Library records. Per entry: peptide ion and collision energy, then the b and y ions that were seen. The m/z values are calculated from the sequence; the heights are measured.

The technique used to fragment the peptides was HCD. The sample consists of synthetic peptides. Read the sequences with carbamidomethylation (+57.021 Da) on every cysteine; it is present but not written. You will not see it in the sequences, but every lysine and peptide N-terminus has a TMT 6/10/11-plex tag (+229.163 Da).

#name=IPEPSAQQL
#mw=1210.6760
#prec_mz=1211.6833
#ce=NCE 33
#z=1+
260.160 ... 6 "y2"
343.254 ... 100 "b1"
388.219 ... 4 "y3"
440.307 ... 6 "b2"
459.256 ... 3 "y4"
546.288 ... 1 "y5"
569.350 ... 59 "b3"
643.341 ... 80 "y6"
666.402 ... 2 "b4"
753.434 ... 12 "b5"
772.384 ... 2 "y7"
824.472 ... 13 "b6"
869.436 ... 56 "y8"
952.530 ... 13 "b7"
1080.589 ... 9 "b8"
$$$$

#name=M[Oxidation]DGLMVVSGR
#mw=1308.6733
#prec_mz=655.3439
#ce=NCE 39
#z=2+
175.119 ... 61 "y1"
232.140 ... 17 "y2"
319.172 ... 16 "y3"
418.241 ... 14 "y4"
492.233 ... 7 "b2"
517.309 ... 20 "y5"
648.350 ... 44 "y6"
662.338 ... 18 "b4"
793.379 ... 22 "b5"
818.455 ... 100 "y8"
892.447 ... 12 "b6"
933.482 ... 35 "y9"
$$$$

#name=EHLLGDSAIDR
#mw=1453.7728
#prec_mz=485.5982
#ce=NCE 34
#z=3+
175.119 ... 24 "y1"
248.639 ... 19 "b2++"
290.146 ... 2 "y2"
305.182 ... 16 "b3++"
359.213 ... 13 "b1"
361.724 ... 3 "b4++"
390.234 ... 3 "b5++"
403.230 ... 5 "y3"
447.748 ... 7 "b6++"
474.267 ... 7 "y4"
491.264 ... 3 "b7++"
496.272 ... 100 "b2"
561.299 ... 28 "y5"
609.356 ... 24 "b3"
676.326 ... 9 "y6"
722.440 ... 1 "b4"
733.348 ... 47 "y7"
846.432 ... 17 "y8"
$$$$

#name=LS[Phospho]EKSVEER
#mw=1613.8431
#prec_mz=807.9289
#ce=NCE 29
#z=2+
175.119 ... 52 "y1"
304.162 ... 100 "y2"
343.254 ... 30 "b1"
433.204 ... 17 "y3"
488.785 ... 9 "y6++"
510.253 ... 9 "b2"
532.273 ... 11 "y4"
553.306 ... 18 "y7++"
619.305 ... 14 "y5"
636.805 ... 10 "y8++"
639.295 ... 8 "b3"
720.873 ... 13 "b8++"
976.562 ... 24 "y6"
1105.605 ... 22 "y7"
1311.696 ... 18 "b7"
1440.739 ... 10 "b8"
$$$$